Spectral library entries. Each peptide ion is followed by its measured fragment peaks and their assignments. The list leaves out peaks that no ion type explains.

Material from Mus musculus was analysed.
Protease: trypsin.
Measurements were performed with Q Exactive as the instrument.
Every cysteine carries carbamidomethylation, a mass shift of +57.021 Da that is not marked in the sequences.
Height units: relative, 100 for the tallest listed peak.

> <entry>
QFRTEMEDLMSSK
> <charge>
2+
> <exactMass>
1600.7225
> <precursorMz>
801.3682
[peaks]
102.06 (I=17) = imm. E
104.05 (I=22) = imm. M
129.10 (I=68) = y1-H2O
130.09 (I=17) = y1-NH3
147.11 (I=22) = y1
234.15 (I=80) = y2
321.18 (I=100) = y3
452.22 (I=22) = y4
793.36 (I=29) = b6
1037.46 (I=99) = b8
1150.53 (I=25) = b9
END
Confidence in the match: 0.99